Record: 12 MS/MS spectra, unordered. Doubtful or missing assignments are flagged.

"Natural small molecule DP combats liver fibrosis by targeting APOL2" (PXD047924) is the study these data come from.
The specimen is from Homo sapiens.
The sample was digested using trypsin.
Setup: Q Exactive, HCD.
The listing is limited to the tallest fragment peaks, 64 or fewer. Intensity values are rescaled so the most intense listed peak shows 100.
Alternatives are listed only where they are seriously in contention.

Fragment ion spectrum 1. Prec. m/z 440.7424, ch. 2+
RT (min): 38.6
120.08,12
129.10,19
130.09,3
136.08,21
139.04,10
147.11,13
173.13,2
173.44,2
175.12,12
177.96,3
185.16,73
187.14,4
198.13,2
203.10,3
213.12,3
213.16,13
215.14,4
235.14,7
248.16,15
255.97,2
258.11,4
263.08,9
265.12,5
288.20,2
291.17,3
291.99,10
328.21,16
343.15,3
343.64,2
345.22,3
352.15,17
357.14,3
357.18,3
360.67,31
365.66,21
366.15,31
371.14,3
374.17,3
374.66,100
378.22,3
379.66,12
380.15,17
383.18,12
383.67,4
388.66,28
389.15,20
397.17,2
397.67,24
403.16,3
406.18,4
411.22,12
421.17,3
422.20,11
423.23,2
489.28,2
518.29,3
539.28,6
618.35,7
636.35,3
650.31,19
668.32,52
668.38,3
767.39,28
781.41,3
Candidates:
- LVEQYTK	near certain, 99%
Precursor mass error: +0.1 ppm
Cleavages seen: 6 of 6
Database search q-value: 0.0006
Species: Homo sapiens
Residues whose order the peaks leave open: none
Assignments: a2 (185.16) | y5 (668.32) | y6 (767.39) | imm(Y) (136.08) | y1-18 (129.10) | y5-18 (650.31) | y2 (248.16) | b2 (213.16) | y1 (147.11) | y3 (411.22) | y4 (539.28) | internal VEQ (357.18) | internal EQY-18 (403.16) | internal EQY (421.17) | y1-17 (130.09)

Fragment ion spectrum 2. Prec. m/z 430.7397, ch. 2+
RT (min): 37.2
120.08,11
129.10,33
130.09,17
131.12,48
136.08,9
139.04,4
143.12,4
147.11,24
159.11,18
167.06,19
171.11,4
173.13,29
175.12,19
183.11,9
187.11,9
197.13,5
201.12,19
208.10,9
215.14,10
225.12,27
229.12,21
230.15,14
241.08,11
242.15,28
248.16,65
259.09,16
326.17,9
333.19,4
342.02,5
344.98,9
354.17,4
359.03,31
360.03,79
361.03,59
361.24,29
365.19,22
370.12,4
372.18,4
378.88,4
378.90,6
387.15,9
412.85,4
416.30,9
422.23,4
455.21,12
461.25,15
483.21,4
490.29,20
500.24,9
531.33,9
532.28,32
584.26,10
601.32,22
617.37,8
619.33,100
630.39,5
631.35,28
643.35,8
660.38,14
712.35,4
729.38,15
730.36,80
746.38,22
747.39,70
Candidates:
- LQEEITK	near certain, 98%
Precursor mass error: -0.3 ppm
Cleavages seen: 6 of 6
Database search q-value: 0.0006
Residues whose order the peaks leave open: none
Assignments: y5 (619.33) | y6-17 (730.36) | y6 (747.39) | y2 (248.16) | y1-18 (129.10) | y3 (361.24) | b2 (242.15) | b2-17 (225.12) | y1 (147.11) | y6-18^2+ (365.19) | y5-18 (601.32) | y4 (490.29) | y1-17 (130.09) | internal EE (259.09) | y6-18 (729.38) | y2-18 (230.15) | internal EE-18 (241.08) | internal IT (215.14) | internal QEE (387.15) | b4 (500.24) | internal IT-18 (197.13) | b4-17 (483.21) | internal EEI (372.18) | b3-17 (354.17) | parent-17^2+ (422.23)

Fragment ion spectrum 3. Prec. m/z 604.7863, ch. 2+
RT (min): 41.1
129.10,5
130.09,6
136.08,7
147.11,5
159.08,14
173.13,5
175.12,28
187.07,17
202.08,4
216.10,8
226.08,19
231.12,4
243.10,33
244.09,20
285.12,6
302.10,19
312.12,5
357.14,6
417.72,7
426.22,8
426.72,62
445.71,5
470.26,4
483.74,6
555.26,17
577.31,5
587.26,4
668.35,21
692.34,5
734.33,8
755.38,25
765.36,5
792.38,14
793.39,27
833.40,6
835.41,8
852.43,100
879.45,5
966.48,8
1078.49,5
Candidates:
- [+42.0106]-AENPSLENHR	near certain, 99%
Precursor mass error: -0.1 ppm
Cleavages seen: 7 of 9
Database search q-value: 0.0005
Species: Homo sapiens
Residues whose order the peaks leave open: A1-E2, N8-H9
Assignments: y7 (852.43) | y7^2+ (426.72) | b2 (243.10) | y1 (175.12) | y6 (755.38) | y5 (668.35) | internal EN (244.09) | internal EN-18 (226.08) | y4 (555.26) | y8 (966.48) | y7-17 (835.41) | y3 (426.22) | internal EN-28 (216.10) | y7-18^2+ (417.72) | b3 (357.14) | y8^2+ (483.74) | y9-17 (1078.49)

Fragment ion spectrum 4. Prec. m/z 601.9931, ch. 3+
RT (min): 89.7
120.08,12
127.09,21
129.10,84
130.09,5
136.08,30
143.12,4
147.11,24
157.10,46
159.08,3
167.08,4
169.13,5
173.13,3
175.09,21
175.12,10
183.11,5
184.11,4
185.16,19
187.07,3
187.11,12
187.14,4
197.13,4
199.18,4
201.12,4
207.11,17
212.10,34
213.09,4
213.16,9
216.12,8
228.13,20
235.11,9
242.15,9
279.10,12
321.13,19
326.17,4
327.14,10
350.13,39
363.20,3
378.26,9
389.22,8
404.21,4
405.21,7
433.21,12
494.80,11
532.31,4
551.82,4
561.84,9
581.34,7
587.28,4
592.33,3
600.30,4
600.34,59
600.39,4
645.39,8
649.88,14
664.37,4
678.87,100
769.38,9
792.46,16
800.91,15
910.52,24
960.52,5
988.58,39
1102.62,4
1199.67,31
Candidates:
- GVAYDVPNPVFLEQKK	near certain, 99%
Precursor mass error: +0.4 ppm
Cleavages seen: 10 of 15
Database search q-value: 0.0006
Species: Homo sapiens
Residues whose order the peaks leave open: G1-V2, Y4-D5, P9-V10, E13-K15
Assignments: a2 (129.10) | y10^2+ (600.34) | b2 (157.10) | y8 (988.58) | internal AYD (350.13) | internal PN (212.10) | y10 (1199.67) | imm(Y) (136.08) | y1 (147.11) | b3 (228.13) | internal AY-28 (207.11) | y6 (792.46) | y11^2+ (649.88) | imm(F) (120.08) | internal YD (279.10) | y8^2+ (494.80) | internal AY (235.11) | y5 (645.39) | y1-17 (130.09) | internal VP-28 (169.13) | y9^2+ (551.82) | b6-18 (587.28) | y4 (532.31) | internal PN-28 (184.11) | y9 (1102.62) | internal VP (197.13)

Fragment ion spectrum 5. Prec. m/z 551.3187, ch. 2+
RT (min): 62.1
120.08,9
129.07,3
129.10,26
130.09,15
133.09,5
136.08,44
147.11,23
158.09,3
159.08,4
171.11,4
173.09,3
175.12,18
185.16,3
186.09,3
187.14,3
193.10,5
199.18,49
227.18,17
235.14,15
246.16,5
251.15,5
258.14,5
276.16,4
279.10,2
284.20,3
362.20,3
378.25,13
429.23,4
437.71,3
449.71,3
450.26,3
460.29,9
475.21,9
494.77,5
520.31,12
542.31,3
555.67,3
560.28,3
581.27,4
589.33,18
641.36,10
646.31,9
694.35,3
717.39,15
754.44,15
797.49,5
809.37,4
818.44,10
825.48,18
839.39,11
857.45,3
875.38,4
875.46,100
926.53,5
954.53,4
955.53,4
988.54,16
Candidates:
- ILGTQEITAR	near certain, 99%
Precursor mass error: +3.5 ppm
Cleavages seen: 8 of 9
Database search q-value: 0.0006
Species: Homo sapiens
Residues whose order the peaks leave open: I7-T8
Assignments: y8 (875.46) | a2 (199.18) | y1 (175.12) | y5 (589.33) | b2 (227.18) | y9 (988.54) | y6 (717.39) | y7 (818.44) | y4 (460.29) | y2 (246.16) | y9^2+ (494.77) | internal LG (171.11) | y8-18^2+ (429.23) | internal GT (159.08) | y8-18 (857.45) | b3 (284.20) | y1-17 (158.09) | parent-18^2+ (542.31) | internal TA (173.09)

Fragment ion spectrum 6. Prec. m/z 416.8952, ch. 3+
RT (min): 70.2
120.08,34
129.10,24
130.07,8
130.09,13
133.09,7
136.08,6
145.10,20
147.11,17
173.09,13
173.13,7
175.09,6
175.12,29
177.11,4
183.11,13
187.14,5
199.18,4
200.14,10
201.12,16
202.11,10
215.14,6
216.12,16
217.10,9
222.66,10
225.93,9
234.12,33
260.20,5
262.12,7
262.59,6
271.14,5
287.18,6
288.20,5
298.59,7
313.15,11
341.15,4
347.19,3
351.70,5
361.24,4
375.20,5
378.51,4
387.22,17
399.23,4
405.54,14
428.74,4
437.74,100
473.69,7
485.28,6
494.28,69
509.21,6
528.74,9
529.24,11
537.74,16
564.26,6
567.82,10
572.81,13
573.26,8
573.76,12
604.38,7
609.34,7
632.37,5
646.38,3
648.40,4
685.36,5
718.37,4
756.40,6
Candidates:
- NFITAEELRR	near certain, 99%
Precursor mass error: +1.2 ppm
Cleavages seen: 8 of 9
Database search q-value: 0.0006
Species: Homo sapiens
Residues whose order the peaks leave open: L8-R9
Assignments: y7^2+ (437.74) | y8^2+ (494.28) | imm(F) (120.08) | a2 (234.12) | y1 (175.12) | internal TA-28 (145.10) | y6^2+ (387.22) | internal TA (173.09) | y9^2+ (567.82) | y3^2+ (222.66) | b2 (262.12) | y4^2+ (287.18) | y8-18^2+ (485.28) | internal IT (215.14) | y6-17 (756.40) | y5-17 (685.36) | y5^2+ (351.70) | b3 (375.20) | internal IT-28 (187.14) | y7-18^2+ (428.74)

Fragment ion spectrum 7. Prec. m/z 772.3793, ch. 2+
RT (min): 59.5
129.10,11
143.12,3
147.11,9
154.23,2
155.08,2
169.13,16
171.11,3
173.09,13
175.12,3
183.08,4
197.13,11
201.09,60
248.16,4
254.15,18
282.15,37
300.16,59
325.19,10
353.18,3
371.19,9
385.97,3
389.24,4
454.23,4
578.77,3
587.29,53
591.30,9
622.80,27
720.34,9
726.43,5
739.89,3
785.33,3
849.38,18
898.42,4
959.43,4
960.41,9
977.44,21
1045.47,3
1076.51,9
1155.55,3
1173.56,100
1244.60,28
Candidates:
- EAVAPVQEESDLEK	near certain, 99%
Precursor mass error: +1.8 ppm
Cleavages seen: 10 of 13
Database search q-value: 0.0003
Species: Homo sapiens
Residues whose order the peaks leave open: E1-A2, S10-D11, L12-E13
Assignments: y10 (1173.56) | b2 (201.09) | b3 (300.16) | y10^2+ (587.29) | b3-18 (282.15) | y11 (1244.60) | y11^2+ (622.80) | y8 (977.44) | y7 (849.38) | internal PV-28 (169.13) | a2 (173.09) | y1-18 (129.10) | internal PV (197.13) | internal PVQ (325.19) | y5 (591.30) | y9 (1076.51) | y6 (720.34) | b4 (371.19) | y8-17 (960.41) | y1 (147.11) | internal PVQE (454.23) | b2-18 (183.08) | y3 (389.24) | y8-18 (959.43) | y10-18 (1155.55) | internal AV (171.11) | y10-17^2+ (578.77) | internal AV-28 (143.12) | b4-18 (353.18)

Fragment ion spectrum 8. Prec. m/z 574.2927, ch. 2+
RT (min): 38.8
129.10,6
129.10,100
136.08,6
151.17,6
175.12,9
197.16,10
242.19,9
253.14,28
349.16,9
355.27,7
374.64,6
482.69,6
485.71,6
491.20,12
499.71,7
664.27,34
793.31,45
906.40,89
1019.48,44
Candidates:
- KIIVDDDDSK	toss-up, 60%
- other	toss-up, 40%
Assignments: y1-18 (129.10) | y8 (906.40) | y7 (793.31) | y9 (1019.48) | b2 (242.19) | y3 (349.16) | b3 (355.27)

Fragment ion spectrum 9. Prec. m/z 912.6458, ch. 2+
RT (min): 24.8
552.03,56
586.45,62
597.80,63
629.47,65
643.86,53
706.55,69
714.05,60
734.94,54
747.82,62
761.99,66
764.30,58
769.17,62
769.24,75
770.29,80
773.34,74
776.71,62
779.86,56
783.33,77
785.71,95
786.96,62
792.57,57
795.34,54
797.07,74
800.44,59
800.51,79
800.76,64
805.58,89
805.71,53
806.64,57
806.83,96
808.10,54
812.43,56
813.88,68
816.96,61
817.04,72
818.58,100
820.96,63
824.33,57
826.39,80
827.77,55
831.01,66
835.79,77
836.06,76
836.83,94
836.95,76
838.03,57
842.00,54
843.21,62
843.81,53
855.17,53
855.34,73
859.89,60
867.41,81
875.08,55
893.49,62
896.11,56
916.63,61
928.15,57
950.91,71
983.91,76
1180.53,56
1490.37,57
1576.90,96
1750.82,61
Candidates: no confident match

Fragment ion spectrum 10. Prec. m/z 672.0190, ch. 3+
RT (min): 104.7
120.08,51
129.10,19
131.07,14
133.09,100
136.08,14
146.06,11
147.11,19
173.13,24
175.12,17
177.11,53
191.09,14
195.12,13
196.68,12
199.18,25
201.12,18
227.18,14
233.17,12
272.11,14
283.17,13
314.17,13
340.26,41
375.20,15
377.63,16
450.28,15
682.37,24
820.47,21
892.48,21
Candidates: no confident match

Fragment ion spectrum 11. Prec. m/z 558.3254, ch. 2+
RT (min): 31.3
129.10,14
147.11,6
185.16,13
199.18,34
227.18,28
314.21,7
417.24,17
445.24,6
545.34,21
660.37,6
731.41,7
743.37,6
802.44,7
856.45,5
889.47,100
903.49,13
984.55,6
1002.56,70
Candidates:
- LLSRQEELK	very likely, 85%
- LIEQRDTLK	long shot, 5%
Precursor mass error: +1.5 ppm
Cleavages seen: 5 of 8
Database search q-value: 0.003
Species: Homo sapiens
Residues whose order the peaks leave open: R4-E7
Assignments, taking the likeliest candidate: y7 (889.47) | y8 (1002.56) | a2 (199.18) | b2 (227.18) | y1-18 (129.10) | b3 (314.21) | y6 (802.44) | y1 (147.11) | y7^2+ (445.24) | y8-18 (984.55) | b7 (856.45)

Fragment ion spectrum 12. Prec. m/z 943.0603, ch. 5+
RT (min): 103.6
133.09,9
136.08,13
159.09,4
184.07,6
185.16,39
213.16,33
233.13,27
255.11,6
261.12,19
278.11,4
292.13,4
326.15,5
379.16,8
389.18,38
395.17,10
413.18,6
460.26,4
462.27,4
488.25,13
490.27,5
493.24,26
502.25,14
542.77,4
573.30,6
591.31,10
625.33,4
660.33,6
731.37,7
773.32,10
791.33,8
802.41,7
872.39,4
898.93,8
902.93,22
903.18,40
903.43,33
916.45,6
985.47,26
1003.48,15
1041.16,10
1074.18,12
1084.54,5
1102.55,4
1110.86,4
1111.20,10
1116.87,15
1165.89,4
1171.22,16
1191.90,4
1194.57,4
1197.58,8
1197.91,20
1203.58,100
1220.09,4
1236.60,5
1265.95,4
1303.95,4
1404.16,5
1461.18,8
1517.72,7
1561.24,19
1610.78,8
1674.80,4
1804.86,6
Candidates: no reliable match